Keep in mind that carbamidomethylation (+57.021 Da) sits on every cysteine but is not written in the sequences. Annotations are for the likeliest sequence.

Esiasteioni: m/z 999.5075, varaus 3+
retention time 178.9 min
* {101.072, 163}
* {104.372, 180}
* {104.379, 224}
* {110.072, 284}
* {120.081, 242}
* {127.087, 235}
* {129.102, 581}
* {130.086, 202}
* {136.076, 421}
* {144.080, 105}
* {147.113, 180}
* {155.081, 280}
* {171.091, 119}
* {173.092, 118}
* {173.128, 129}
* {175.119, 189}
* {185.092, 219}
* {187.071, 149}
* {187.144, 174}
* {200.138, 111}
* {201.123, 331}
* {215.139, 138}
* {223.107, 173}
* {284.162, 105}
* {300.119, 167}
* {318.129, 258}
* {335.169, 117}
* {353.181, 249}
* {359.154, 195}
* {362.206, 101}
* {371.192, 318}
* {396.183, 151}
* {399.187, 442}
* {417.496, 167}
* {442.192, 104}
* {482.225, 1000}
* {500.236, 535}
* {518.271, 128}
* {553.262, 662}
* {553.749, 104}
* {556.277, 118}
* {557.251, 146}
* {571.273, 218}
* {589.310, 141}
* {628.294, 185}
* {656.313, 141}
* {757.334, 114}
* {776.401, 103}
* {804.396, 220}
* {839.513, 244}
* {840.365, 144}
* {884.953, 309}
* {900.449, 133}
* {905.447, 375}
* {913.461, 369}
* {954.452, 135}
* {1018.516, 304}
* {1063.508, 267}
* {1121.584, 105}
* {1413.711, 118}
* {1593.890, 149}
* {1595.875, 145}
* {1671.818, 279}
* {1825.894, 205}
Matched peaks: imm. Q 101.072; imm. H 110.072; internal-GP-CO 127.087; y1-H2O 129.102; y1-NH3 130.086; imm. Y 136.076; y1 147.113; internal-GP 155.081; internal-TA 173.092; internal-TV-CO 173.128; internal-GE 187.071; internal-TI-CO 187.144; internal-TV 201.123; internal-TI 215.139; b3 300.119; internal-TAGE 359.154; a4 371.192; b4 399.187; b5-H2O 482.225; b5 500.236; y4 518.271; b6-H2O 553.262; b6 571.273; y5 589.310; b7 628.294; b8 757.334; y8 804.396; b9-H2O 840.365; y18++ 884.953; y9 905.447; y19++ 913.461; b10-NH3 954.452; y14-NH3 1413.711; y19 1825.894
Top candidate: [Gln->pyro-Glu]-QSTVTAGETITVGPPGSQQGVITGGTAHAYK
Conf.: 99%
Lower-ranked matches: -
PTMs: cyclisation to pyroglutamate on the N-terminus; Calculated mass: 2995.4887 Da; Organism: Bordetella bronchiseptica; Measured neutral mass: 2995.501 Da; Residues whose order the peaks leave open: Q1-T3, T9-V12, P14-I22, G24-T26, H28-Y30

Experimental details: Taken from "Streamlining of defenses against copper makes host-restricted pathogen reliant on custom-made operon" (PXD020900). The sample originates from Bordetella bronchiseptica. The sample: material: cells; medium: Stainer-Scholte medium. The proteins underwent trypsin digestion. MS instrument: Q Exactive.